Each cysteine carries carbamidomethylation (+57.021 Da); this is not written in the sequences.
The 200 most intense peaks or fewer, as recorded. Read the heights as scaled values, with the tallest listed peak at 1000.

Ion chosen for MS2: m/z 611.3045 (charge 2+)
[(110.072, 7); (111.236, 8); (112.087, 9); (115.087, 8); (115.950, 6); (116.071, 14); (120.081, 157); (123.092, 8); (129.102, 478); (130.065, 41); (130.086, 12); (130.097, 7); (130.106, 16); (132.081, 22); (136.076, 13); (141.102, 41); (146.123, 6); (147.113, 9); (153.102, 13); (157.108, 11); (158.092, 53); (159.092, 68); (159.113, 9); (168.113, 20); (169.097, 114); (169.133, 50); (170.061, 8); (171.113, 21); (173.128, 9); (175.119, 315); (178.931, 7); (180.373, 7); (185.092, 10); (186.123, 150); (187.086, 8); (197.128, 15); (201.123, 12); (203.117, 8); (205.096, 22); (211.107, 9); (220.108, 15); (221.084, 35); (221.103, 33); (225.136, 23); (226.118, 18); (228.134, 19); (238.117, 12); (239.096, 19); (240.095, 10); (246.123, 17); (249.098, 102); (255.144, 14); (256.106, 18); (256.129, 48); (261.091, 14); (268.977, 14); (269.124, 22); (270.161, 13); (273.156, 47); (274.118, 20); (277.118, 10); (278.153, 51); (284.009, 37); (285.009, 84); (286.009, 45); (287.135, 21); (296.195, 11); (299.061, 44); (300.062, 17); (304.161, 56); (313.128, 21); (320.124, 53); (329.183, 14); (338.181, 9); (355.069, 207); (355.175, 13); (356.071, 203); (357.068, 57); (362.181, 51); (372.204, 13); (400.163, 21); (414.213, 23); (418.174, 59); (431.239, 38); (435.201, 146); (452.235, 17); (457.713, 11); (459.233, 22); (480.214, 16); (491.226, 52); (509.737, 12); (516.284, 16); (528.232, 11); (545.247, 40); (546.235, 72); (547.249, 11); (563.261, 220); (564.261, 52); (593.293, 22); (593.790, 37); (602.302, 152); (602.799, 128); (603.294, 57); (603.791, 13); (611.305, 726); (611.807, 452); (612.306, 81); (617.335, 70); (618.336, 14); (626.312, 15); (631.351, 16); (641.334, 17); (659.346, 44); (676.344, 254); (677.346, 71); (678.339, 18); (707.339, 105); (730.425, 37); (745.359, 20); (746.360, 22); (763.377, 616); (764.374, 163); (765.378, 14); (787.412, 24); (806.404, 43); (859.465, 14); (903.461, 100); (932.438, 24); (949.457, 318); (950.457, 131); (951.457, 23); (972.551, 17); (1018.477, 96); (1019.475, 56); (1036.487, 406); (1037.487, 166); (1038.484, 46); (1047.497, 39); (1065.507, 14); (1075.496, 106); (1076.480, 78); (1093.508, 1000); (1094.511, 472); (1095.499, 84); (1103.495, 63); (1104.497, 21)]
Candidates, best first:
* KGSWSIQMER (very high)
PTMs: none; Elemental formula: C52H84N16O16S; Theoretical neutral mass: 1220.5972 Da; Explained intensity: 70%; Protein's organism: Homo sapiens; Residues whose order the peaks leave open: none
Explained peaks:
112.087,imm. R-NH3
157.108,y(1)-H2O
158.092,y(1)-NH3
159.092,imm. W
168.113,b(2)-H2O
169.097,b(2)-NH3
173.128,internal SI-CO
175.119,y(1)
186.123,b(2)
201.123,internal SI
246.123,internal SW-CO
255.144,b(3)-H2O
256.106,internal SW-H2O
256.129,b(3)-NH3
261.091,internal ME
273.156,b(3)
274.118,internal SW
287.135,y(2)-NH3
304.161,y(2)
329.183,internal SIQ
418.174,y(3)-NH3
431.239,a(4)
435.201,y(3)
459.233,b(4)
509.737,y(8)-H2O^2
545.247,y(4)-H2O
546.235,y(4)-NH3
563.261,y(4)
564.261,y(4) isotope
602.302,precursor-H2O^2
602.799,precursor-H2O^2 isotope
611.305,precursor^2
611.807,precursor^2 isotope
612.306,precursor^2 2nd isotope
631.351,a(6)
641.334,b(6)-H2O
659.346,b(6)
676.344,y(5)
677.346,y(5) isotope
745.359,y(6)-H2O
763.377,y(6)
764.374,y(6) isotope
765.378,y(6) 2nd isotope
787.412,b(7)
932.438,y(7)-NH3
949.457,y(7)
950.457,y(7) isotope
951.457,y(7) 2nd isotope
1018.477,y(8)-H2O
1019.475,y(8)-H2O isotope
1036.487,y(8)
1037.487,y(8) isotope
1038.484,y(8) 2nd isotope
1047.497,b(9)
1075.496,y(9)-H2O
1076.480,y(9)-NH3
1093.508,y(9)
1094.511,y(9) isotope

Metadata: Derived from Homo sapiens. The peptide ions were fragmented by HCD.